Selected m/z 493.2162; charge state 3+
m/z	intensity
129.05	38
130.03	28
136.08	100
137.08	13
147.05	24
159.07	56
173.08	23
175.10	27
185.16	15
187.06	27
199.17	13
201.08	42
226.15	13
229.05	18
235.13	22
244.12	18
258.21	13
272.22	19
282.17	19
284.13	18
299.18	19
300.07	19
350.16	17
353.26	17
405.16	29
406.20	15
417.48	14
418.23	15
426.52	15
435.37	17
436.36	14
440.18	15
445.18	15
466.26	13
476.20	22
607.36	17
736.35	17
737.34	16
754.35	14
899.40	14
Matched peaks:
147.05: y1
284.13: y2
226.15: y3^2+
201.08: b2
300.07: b3
435.37: b7^2+
129.05: y1-H2O
353.26: y3-H3PO4
440.18: y4-H3PO4
754.35: y7-H3PO4
282.17: b3-H2O
445.18: b4-H2O
173.08: a2
272.22: a3
136.08: Imm-Y
Rank 1: ISVYYNEASS(+79.97)HK
Certainty: 60%
Other possibilities: ISVYYNEAS(+79.97)SHK, 40%
The fragments leave the site open.
Measured neutral mass: 1476.627 Da

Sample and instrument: The material is from Mus musculus. MS instrument: Orbitrap Fusion Lumos. Low-resolution MS/MS; allow 0.5 m/z on fragment masses.